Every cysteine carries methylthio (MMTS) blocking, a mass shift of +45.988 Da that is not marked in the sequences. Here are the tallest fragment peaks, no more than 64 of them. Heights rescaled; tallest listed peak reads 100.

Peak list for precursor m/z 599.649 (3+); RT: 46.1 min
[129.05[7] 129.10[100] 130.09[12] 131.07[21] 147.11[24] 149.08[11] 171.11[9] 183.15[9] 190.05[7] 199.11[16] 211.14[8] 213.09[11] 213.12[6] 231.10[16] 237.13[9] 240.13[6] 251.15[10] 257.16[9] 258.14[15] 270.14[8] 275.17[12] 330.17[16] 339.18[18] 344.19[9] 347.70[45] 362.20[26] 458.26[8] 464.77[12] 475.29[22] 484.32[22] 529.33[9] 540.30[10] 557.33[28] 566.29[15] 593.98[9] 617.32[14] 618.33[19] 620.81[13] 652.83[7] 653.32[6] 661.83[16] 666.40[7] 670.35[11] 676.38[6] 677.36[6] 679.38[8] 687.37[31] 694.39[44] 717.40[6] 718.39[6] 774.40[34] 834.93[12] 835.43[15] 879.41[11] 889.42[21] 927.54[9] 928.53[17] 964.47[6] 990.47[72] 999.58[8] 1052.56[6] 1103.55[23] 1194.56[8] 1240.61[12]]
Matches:
1) KTEVVHITDSPDLSQK - confident
Theoretical neutral mass: 1795.9316 Da | Explained intensity: 74% | Bond coverage: 12 of 15 | Species: Marchantia polymorpha
Peaks accounted for: [(147.11, "y1"), (275.17, "y2"), (362.20, "y3"), (475.29, "y4"), (687.37, "y6"), (344.19, "y6^2+"), (774.40, "y7"), (889.42, "y8"), (990.47, "y9"), (1103.55, "y10"), (1240.61, "y11"), (620.81, "y11^2+"), (670.35, "y12^2+"), (834.93, "y15^2+"), (458.26, "b4"), (557.33, "b5"), (694.39, "b6"), (347.70, "b6^2+"), (661.83, "b12^2+"), (129.10, "y1-H2O"), (130.09, "y1-NH3"), (257.16, "y2-H2O"), (258.14, "y2-NH3"), (213.12, "b2-NH3"), (540.30, "b5-NH3"), (676.38, "b6-H2O"), (677.36, "b6-NH3"), (339.18, "b6-NH3^2+"), (652.83, "b12-H2O^2+"), (653.32, "b12-NH3^2+"), (529.33, "a5"), (666.40, "a6"), (593.98, "p-NH3^3+"), (213.09, "PD internal"), (231.10, "TE internal"), (237.13, "VH internal"), (251.15, "HI internal"), (330.17, "TEV internal"), (835.43, "y15^2+ 13C")]

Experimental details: The sample comes from Marchantia polymorpha. Proteins were cut into peptides with trypsin. Mass spectrometer: Orbitrap Exploris 480. Fragmentation method: HCD.